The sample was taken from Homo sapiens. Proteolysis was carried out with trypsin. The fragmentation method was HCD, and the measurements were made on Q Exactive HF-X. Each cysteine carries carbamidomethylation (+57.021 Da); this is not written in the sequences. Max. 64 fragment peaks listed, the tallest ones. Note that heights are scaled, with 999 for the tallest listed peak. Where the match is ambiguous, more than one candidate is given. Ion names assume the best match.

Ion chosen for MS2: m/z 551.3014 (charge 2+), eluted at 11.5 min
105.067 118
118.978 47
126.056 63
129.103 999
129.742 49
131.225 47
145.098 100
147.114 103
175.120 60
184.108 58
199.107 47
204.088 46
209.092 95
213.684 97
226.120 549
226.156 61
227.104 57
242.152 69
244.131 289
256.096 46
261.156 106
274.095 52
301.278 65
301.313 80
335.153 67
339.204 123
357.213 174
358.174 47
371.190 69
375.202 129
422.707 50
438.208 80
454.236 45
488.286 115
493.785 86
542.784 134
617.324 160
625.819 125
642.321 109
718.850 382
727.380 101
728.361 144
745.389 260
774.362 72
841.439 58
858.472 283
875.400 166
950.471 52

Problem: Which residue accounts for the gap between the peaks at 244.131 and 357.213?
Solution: The residue mass of leucine or isoleucine (L/I) is 113.084, which matches the gap of 113.082.

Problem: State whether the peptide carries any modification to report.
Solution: No modifications to list.

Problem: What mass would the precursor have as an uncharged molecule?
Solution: 1100.588 Da, the result of (m/z minus 1.00728) times 2.

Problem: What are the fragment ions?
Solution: {"129.10": "y1-H2O", "147.11": "y1", "226.12": "b2-H2O", "227.10": "b2-NH3", "242.15": "internal-IQ", "244.13": "b2", "261.16": "y2", "339.20": "b3-H2O", "357.21": "b3", "358.17": "y3-NH3", "375.20": "y3", "488.29": "y4", "493.79": "y8++", "542.78": "parent-NH3++", "617.32": "y5", "727.38": "y6-H2O", "728.36": "y6-NH3", "745.39": "y6", "841.44": "b7", "858.47": "y7"}

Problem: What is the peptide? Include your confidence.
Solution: DKIQEINNK [0.99]

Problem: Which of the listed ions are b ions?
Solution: b2, b3 and b7.

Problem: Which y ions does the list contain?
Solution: y1, y2, y3, y4, y5, y6, y7 and y8.

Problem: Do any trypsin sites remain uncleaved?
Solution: 1; cleavage was missed after K2.

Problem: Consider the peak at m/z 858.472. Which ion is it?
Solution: What appears at m/z 858.472 is y7, namely the last 7 residues (IQEINNK), charge 1+.